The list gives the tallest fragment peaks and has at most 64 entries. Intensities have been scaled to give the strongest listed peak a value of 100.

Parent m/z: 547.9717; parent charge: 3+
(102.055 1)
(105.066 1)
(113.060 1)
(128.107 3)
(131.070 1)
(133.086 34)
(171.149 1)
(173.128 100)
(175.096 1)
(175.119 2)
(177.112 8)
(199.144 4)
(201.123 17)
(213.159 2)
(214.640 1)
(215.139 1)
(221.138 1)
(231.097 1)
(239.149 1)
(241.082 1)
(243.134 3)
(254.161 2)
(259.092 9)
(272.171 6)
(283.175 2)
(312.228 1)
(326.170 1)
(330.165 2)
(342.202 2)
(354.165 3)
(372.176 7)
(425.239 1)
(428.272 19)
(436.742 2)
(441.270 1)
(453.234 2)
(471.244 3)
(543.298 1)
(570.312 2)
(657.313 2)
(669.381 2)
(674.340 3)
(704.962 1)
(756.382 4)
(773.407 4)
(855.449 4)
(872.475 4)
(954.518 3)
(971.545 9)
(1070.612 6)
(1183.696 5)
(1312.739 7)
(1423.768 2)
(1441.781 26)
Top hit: SIEELVVVVMDRPR, almost certain
Modified residues: none
Elemental formula: C71H124N20O22S
Monoisotopic mass: 1640.8920 Da
Explained intensity: 81%
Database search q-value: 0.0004
Protein match: D-fructose 1,6-bisphosphatase class 2/sedoheptulose 1,7-bisphosphatase (slr2094, P73922)
Residues: 165-178
Organism: Synechocystis sp.
Residues whose order the peaks leave open: S1-I2
Ions assigned: {"173.13": "a_2", "1441.78": "y_12", "428.27": "y_3", "201.12": "b_2", "971.55": "y_8", "259.09": "int. EE", "372.18": "int. IEE", "1312.74": "y_11", "272.17": "y_2", "1070.61": "y_9", "1183.70": "y_10", "872.48": "y_7", "855.45": "y_7-NH3", "773.41": "y_6", "199.14": "int. VV", "756.38": "y_6-NH3", "954.52": "y_8-NH3", "471.24": "int. EELV", "354.17": "int. IEE-H2O", "243.13": "int. IE", "674.34": "y_5", "1423.77": "y_12-H2O", "175.12": "y_1", "330.17": "b_3", "254.16": "y_2-H2O", "342.20": "int. ELV", "213.16": "int. LV", "436.74": "y_7++", "657.31": "y_5-NH3", "171.15": "int. VV-CO", "231.10": "int. EE-CO", "241.08": "int. EE-H2O", "441.27": "int. ELVV", "214.64": "y_3++", "215.14": "int. IE-CO", "102.06": "imm. E", "312.23": "int. LVV", "543.30": "y_4"}

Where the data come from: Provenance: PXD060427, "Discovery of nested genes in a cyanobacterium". The sample was sourced from Synechocystis sp. PCC 6803. The sample: strain: PCC 6803 wild type; material: cells; genotype: wild type carrying rhamnose-inducible FLAG-tagged protein plasmid; medium: CD medium, high-density cultivation; time: 24 h after rhamnose induction; extract: anti-FLAG co-immunoprecipitation eluate. The peptides result from digestion with trypsin. The instrument in this experiment was Q Exactive HF. Where isotope peaks gave a fragment's charge, it was converted to its singly charged m/z.